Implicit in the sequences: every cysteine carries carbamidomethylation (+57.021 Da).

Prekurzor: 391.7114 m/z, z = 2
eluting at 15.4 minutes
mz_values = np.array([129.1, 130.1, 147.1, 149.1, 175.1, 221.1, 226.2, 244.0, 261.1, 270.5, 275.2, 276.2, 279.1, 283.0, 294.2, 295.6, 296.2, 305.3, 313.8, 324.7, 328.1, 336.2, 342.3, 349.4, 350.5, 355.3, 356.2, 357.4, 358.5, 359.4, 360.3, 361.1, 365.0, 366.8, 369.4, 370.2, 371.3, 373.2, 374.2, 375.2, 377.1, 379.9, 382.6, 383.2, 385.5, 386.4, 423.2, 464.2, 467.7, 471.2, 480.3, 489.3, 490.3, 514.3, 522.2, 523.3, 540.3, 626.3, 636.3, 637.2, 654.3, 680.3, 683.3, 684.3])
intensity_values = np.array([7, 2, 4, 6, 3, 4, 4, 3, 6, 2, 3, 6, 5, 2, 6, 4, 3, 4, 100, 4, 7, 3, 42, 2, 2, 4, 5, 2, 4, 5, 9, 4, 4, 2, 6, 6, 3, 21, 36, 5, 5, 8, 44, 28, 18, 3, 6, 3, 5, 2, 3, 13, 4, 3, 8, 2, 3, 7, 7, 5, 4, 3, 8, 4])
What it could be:
- VGHEVNK - near certain, 99%
Modifications: none
Molecular formula: C33H55N11O11
Calculated monoisotopic mass: 781.4083 Da
Bonds covered: 6 of 6
Observed mass: 781.408 Da
Termini: one end was not made by the enzyme
Order not fixed by the main ion series: none
Annotated peaks: 147.1 -> y1, 261.1 -> y2, 276.2 -> b3-H2O, 294.2 -> b3, 313.8 -> y5^2+, 342.3 -> y6^2+, 360.3 -> y3, 382.6 -> prec-H2O^2+, 423.2 -> b4, 471.2 -> y4-H2O, 489.3 -> y4, 490.3 -> y4 isotope, 522.2 -> b5, 523.3 -> b5 isotope, 626.3 -> y5, 636.3 -> b6, 683.3 -> y6, 684.3 -> y6 isotope

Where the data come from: This sample is of Escherichia coli origin. The sample: method: C18 nanoLC, Orbitrap Fusion Lumos, positive mode, DDA CID. Peptides were generated by digestion with trypsin. Spectra were acquired by CID fragmentation. Fragment tolerance: 0.5 m/z.